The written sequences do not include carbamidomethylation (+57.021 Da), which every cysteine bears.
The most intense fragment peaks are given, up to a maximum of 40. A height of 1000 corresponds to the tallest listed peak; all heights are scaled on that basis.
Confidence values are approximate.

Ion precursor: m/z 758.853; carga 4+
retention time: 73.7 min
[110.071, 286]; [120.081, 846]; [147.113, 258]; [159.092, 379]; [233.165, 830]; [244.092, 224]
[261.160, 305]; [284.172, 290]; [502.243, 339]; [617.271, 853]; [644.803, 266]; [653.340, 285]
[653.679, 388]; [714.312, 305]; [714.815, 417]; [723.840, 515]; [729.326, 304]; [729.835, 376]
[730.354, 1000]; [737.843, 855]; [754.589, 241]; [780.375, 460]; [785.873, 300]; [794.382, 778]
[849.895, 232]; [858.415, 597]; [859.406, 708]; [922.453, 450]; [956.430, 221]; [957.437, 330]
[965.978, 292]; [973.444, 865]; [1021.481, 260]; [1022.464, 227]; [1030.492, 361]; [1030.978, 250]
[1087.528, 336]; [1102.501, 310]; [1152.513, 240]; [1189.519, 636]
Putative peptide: FLQDHKEFENWLQQSENELDSMHK
ID confidence: 99%
Monoisotopic mass: 3031.3770 Da
Explained intensity: 81%
Bond coverage: 14 of 23
Protein: Microtubule-actin cross-linking factor 1, isoforms 1/2/3/4 (Macf1, Q9QXZ0)
Protein's organism: Mus musculus
Observed mass: 3031.383 Da
Order taken from the database: F1-L2, Q3-N10, S21-M22
Ion assignments: 730.354: y6; 973.444: y8; 737.843: b11 2+; 617.271: y5; 120.081: Imm-F; 233.165: a2; 794.382: b12 2+; 859.406: y7; 1189.519: y10; 858.415: b13 2+; 922.453: b14 2+; 714.815: y12-NH3 2+; 159.092: Imm-W; 1030.492: b16 2+; 502.243: y4; 957.437: b15-NH3 2+; 1102.501: y9; 261.160: b2; 714.312: y12-H2O 2+; 729.326: b11-NH3 2+; 785.873: b12-NH3 2+; 284.172: y2; 110.071: Imm-H; 644.803: b10 2+; 1021.481: b16-H2O 2+; 147.113: y1; 754.589: p-NH3 4+; 849.895: b13-NH3 2+; 244.092: int QD; 956.430: y8-NH3

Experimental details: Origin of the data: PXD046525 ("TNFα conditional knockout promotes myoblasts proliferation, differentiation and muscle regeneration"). Sampled organism(s): Mus musculus. Conditions of this sample: material: primary myoblasts; genotype: floxed control (Tnf flox); time: 2 days differentiation; extract: nuclear protein fraction. Digestion enzyme: trypsin. Acquisition: HCD on Orbitrap Exploris 480.